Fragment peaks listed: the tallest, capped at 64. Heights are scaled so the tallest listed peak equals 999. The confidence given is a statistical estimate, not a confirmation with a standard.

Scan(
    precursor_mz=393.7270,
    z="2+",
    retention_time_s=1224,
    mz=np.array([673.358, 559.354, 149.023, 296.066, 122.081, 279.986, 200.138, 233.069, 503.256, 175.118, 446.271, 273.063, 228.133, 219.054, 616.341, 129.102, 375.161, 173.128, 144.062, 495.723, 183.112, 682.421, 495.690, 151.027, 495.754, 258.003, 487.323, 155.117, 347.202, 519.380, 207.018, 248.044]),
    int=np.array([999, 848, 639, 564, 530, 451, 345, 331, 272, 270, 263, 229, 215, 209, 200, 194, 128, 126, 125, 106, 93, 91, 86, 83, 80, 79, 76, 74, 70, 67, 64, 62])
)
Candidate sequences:
1. IGLNVDR (prob. 95%)
PTMs: none | Molecular formula: C33H59N11O11 | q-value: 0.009 | Measured neutral mass: 785.439 Da | Residues the ladder does not order: N4-D6
Ions assigned:
175.118	y1
503.256	y4
616.341	y5
673.358	y6

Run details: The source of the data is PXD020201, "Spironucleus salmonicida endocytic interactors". Taxon: Spironucleus salmonicida. Digested with trypsin. Mass spectrometer used: Orbitrap Fusion Lumos.